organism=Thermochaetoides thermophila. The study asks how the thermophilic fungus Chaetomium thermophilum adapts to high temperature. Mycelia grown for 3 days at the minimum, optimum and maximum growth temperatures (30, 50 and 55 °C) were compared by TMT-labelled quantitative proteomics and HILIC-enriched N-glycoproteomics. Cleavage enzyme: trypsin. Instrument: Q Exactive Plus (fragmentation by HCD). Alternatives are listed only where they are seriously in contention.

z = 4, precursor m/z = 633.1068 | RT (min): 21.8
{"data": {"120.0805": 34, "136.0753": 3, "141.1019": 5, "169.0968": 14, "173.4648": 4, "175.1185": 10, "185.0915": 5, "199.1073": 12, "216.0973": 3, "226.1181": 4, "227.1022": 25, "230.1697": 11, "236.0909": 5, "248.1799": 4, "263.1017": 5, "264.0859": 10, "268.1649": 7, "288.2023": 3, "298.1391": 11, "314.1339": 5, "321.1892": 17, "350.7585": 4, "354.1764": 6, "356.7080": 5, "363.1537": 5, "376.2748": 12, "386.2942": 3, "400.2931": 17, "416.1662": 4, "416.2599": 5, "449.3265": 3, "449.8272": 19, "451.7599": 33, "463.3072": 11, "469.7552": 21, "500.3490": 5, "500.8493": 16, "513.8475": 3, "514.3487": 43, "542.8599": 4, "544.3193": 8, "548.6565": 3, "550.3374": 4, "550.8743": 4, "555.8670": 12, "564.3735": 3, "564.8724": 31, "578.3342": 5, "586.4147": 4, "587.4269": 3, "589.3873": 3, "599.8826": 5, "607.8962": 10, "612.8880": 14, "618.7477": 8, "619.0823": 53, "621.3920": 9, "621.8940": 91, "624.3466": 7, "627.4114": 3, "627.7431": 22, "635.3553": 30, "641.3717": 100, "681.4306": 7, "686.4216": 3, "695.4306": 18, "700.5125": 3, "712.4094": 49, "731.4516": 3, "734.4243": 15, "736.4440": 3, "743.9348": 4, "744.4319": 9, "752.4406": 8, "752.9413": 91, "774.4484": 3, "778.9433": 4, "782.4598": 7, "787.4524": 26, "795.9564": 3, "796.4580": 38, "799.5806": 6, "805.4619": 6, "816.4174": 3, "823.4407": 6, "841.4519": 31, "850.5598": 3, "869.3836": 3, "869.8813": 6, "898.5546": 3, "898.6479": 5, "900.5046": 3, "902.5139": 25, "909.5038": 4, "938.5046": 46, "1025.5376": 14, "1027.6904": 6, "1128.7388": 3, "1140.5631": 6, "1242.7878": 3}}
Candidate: [+229.1629]-K[+229.1629]LVVETNFDSPEAPQQIR, 99%
Elemental formula: C107[13C]8H187N27[15N]2O34; Theoretical neutral mass: 2528.4004 Da; Mass error: -0.9 ppm; Matched intensity: 70%; Bonds covered: 17 of 17; Protein's organism: Chaetomium thermophilum; Stretches of unproven order: none
Assignments: imm(F) at 120.0805 | internal AP-CO at 141.1019 | internal AP at 169.0968 | y1 at 175.1185 | internal SP at 185.0915 | internal PE-CO at 199.1073 | internal TN at 216.0973 | internal PQ at 226.1181 | internal PE at 227.1022 | whole tag at 230.1697 | internal FD at 263.1017 | y2 at 288.2023 | internal PEA at 298.1391 | internal SPE at 314.1339 | y5++ at 321.1892 | b2++ at 350.7585 | internal PQQ at 354.1764 | y6++ at 356.7080 | b3++ at 400.2931 | y3 at 416.2599 | b4++ at 449.8272 | y8++ at 469.7552 | b5++ at 514.3487 | y4 at 544.3193 | b6-H2O++ at 555.8670 | b6++ at 564.8724 | b1 at 587.4269 | b7-H2O++ at 612.8880 | b7++ at 621.8940 | y5-NH3 at 624.3466 | y5 at 641.3717 | b8-H2O++ at 686.4216 | b8++ at 695.4306 | b2 at 700.5125 | y6 at 712.4094 | b9-H2O++ at 743.9348 | b9-NH3++ at 744.4319 | b9++ at 752.9413 | b10-H2O++ at 787.4524 | b10++ at 796.4580 | b3 at 799.5806 | y7-H2O at 823.4407 | y7 at 841.4519 | b4 at 898.6479 | b12-H2O++ at 900.5046 | b12++ at 909.5038 | y8 at 938.5046 | y9 at 1025.5376 | b5 at 1027.6904 | b6 at 1128.7388 | y10 at 1140.5631 | b7 at 1242.7878